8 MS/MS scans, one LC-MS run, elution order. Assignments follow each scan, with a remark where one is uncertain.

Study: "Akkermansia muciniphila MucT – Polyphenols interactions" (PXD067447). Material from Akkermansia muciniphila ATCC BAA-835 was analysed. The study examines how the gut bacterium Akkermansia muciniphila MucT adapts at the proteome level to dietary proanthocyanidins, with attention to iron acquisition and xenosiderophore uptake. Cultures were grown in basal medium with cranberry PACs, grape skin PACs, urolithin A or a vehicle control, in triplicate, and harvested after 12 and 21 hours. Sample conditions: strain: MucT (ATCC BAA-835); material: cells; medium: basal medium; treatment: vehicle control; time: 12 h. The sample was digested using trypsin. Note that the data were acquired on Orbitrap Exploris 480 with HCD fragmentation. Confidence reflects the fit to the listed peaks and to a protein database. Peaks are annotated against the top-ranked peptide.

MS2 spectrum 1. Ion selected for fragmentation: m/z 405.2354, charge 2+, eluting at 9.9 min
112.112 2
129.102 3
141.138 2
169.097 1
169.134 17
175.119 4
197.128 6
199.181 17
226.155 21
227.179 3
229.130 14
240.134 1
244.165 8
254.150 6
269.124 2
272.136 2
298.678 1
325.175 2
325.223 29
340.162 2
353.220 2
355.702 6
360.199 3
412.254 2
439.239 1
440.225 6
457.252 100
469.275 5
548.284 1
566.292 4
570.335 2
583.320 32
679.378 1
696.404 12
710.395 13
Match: no reliable match

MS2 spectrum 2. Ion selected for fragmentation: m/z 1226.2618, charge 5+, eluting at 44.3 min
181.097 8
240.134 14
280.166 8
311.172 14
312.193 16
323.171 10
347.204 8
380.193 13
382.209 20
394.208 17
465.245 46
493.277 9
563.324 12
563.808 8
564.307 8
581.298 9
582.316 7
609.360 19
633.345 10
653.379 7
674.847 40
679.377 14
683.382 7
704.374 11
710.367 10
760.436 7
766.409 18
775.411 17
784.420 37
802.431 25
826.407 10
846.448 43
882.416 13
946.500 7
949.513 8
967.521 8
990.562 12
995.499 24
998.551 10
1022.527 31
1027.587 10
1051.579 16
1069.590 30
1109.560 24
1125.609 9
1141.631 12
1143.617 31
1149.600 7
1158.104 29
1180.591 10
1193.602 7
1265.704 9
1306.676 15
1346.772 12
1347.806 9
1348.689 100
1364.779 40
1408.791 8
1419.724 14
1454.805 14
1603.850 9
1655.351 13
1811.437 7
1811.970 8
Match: unassigned

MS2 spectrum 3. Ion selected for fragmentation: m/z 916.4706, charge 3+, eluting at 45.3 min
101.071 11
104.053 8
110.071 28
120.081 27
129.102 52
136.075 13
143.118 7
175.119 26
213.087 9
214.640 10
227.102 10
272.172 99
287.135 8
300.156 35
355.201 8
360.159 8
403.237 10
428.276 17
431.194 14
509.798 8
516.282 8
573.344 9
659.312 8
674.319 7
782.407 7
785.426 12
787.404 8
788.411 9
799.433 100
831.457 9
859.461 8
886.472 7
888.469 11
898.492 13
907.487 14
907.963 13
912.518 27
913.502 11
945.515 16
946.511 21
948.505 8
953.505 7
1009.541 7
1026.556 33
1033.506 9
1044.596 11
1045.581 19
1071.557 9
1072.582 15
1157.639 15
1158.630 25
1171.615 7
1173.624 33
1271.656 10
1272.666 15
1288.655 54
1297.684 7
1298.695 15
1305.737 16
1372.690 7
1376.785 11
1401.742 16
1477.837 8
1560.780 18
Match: none found
A peptide near this m/z would explain some peaks: LADMLDFNLPEAVVER, 2+, precursor 916.47. Ions: y1 175.119, b3 300.156, b4 431.194, y7 799.433, y8 912.518, y9 1026.556, b9 1033.506, y10 1173.624, y11 1288.655, y12 1401.742

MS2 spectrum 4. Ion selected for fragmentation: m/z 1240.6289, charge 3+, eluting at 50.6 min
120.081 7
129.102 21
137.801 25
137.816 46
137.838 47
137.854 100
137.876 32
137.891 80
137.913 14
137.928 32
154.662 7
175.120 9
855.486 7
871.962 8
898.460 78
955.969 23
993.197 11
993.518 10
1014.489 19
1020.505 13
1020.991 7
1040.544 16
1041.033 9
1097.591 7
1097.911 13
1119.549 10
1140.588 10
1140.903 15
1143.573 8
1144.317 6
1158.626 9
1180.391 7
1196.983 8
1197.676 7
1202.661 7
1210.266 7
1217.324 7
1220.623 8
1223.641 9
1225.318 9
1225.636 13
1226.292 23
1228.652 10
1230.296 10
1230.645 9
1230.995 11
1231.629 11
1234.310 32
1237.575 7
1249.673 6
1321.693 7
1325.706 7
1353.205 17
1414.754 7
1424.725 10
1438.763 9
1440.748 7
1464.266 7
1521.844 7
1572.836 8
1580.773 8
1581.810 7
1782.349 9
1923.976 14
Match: unassigned

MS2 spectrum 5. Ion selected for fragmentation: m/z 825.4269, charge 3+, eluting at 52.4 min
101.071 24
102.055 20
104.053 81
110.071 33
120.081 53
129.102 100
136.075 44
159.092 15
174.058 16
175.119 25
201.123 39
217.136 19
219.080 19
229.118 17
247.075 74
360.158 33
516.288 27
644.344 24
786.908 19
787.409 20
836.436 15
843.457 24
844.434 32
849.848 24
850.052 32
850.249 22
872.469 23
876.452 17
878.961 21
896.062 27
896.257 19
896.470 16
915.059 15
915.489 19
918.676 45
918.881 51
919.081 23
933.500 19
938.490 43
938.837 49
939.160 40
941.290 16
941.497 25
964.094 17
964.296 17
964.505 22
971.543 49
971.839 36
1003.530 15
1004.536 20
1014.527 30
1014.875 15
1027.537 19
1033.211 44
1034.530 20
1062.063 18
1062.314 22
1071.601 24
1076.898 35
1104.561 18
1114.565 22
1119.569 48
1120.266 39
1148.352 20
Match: unidentified

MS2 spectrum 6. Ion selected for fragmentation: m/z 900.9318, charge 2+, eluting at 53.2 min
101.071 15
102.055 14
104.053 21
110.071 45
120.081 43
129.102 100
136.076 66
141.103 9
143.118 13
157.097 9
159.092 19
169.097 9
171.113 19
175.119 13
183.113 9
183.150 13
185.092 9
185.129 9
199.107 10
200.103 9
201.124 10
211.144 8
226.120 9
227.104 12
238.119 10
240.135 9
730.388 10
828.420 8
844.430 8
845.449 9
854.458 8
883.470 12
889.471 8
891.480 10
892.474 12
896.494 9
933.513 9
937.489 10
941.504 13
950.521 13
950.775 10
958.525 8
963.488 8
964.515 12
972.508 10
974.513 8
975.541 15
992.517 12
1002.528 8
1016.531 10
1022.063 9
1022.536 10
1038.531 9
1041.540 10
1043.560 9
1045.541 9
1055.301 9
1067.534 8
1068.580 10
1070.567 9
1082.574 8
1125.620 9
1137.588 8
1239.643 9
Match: unidentified

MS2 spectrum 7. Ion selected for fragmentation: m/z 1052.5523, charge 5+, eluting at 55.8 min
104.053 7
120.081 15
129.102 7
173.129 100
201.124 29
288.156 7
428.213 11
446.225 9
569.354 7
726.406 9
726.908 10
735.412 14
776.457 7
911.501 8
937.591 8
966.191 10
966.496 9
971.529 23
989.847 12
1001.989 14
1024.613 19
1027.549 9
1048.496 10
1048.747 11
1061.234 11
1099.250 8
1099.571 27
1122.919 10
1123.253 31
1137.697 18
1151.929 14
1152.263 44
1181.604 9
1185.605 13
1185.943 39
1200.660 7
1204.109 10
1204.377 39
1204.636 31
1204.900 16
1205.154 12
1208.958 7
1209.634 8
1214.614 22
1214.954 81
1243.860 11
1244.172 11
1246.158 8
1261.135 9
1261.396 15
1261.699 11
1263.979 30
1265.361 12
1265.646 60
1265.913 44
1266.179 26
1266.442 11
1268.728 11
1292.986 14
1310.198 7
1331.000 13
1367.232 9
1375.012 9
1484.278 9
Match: none found

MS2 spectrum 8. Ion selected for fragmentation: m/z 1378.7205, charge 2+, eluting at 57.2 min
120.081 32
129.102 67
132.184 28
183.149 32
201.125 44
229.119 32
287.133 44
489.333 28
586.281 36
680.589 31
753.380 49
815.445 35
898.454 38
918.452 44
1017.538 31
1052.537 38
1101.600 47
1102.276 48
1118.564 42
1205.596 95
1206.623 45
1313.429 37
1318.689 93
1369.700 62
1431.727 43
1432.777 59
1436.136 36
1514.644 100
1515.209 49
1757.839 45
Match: not identified